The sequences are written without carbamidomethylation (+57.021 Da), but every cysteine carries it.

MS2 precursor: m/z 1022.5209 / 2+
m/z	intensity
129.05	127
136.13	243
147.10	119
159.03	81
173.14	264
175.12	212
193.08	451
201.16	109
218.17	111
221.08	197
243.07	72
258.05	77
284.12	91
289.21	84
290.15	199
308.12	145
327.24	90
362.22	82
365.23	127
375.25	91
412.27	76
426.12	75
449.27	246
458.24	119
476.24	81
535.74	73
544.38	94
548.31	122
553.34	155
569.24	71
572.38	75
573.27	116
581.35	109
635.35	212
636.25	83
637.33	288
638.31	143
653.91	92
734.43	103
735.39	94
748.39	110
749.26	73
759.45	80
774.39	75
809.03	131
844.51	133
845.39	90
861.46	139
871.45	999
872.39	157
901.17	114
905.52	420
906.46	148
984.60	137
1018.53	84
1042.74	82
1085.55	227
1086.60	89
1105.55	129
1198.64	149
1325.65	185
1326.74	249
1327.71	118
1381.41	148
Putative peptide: LSSSTLEQLTIPHPSYDR
Confidence: confident, 99%
Next best: -
Mods: none | Elemental formula: C89H142N24O31 | Calculated mass: 2043.0273 Da | Mass error: -0.0 ppm | Intensity explained: 42% | Cleavages seen: 12 of 17 | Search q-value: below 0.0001
Explained peaks: Imm-Y 136.13, a2 173.14, y1 175.12, b2 201.16, y2 290.15, b4 375.25, b5-H2O 458.24, b5 476.24, b6-NH3 572.38, y5 637.33, y5 M+1 638.31, y6 774.39, y7 871.45, y7 M+1 872.39, y8 984.60, y9 1085.55, y9 M+1 1086.60, y10 1198.64, y11 1326.74, y11 M+1 1327.71

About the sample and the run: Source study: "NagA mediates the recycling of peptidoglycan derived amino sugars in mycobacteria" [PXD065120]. Sample source (organism): Mycolicibacterium smegmatis. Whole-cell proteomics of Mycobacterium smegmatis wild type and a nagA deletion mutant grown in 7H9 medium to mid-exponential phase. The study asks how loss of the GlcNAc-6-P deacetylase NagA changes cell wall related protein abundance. The sample: material: whole cells; medium: Middlebrook 7H9; time: mid-exponential phase (OD600 0.8); genotype: wild type. Protease used: trypsin. Instrument of acquisition: Orbitrap Fusion. Fragments were measured at unit resolution, so match them within 0.5 m/z.